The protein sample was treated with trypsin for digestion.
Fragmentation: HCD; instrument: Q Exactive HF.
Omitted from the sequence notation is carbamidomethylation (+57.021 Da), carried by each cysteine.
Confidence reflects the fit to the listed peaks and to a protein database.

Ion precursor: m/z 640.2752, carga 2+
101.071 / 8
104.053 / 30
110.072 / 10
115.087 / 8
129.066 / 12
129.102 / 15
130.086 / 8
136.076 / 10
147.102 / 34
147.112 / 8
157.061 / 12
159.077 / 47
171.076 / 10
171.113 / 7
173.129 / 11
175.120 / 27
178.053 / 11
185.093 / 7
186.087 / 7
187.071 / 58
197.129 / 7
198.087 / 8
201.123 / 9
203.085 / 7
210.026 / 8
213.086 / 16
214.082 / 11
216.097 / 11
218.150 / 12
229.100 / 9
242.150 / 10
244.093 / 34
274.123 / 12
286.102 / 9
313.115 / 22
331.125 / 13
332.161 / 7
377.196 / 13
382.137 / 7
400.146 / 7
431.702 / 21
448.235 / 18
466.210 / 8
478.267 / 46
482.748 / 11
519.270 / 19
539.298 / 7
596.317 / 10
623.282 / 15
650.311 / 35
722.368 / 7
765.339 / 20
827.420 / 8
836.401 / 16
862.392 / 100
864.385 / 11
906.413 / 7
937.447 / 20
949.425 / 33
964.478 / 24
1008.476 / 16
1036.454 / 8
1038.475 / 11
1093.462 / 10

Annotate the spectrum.
mz,ion
175.120,y(1)
377.196,y(3)
448.235,y(4)
519.270,y(5)
650.311,y(6)
765.339,y(7)
862.392,y(8)
431.702,y(8)(2+)
949.425,y(9)
1036.454,y(10)
187.071,b(2)
244.093,b(3)
331.125,b(4)
466.210,y(9)-18(2+)
313.115,b(4)-18
400.146,b(5)-18
159.077,a(2)
216.097,a(3)
101.071,internal AG-28
129.066,internal AG
185.093,internal SP
203.085,internal MA
213.086,internal PD
274.123,internal MAA
104.053,Imm-M

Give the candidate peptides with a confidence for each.
DAGSSPDMAAAMR
Conf.: 99%